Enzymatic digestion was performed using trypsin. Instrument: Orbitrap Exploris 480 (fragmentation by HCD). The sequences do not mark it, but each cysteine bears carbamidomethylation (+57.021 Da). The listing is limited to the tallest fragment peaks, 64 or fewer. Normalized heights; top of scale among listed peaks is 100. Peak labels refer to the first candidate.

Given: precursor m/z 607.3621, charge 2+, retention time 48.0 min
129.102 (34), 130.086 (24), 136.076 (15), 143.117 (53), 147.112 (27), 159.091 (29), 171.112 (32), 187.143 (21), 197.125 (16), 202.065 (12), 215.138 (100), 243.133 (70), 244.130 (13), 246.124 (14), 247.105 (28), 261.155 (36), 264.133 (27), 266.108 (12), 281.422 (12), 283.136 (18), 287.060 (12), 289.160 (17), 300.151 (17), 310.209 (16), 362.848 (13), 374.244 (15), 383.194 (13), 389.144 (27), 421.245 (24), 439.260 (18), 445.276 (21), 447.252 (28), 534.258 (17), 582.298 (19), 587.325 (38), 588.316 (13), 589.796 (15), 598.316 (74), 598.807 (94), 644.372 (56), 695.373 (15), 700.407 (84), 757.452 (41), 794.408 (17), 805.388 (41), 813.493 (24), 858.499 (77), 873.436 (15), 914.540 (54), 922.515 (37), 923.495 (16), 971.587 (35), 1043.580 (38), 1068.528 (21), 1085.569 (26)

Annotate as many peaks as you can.
215.14 [a2+], 858.50 [y8+], 243.13 [b2+], 644.37 [y6+], 757.45 [y7+], 261.16 [y2+], 971.59 [y9+], 129.10 [y1-H2O+], 147.11 [y1+], 130.09 [y1-NH3+], 421.25 [y8-NH3++], 445.28 [y4+], 439.26 [b4-H2O+], 374.24 [y3+], 244.13 [y2-NH3+]

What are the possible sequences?
ELITLAQALNK, almost certain, 99%

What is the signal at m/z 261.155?
m/z 261.155 = y2+; the last 2 residues (NK), charge 1+.

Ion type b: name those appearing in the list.
b2.

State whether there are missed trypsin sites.
Missed sites: 0.

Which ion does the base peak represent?
The signal at m/z 215.138 is annotated a2+: the first 2 residues (EL), charge 1+, minus CO.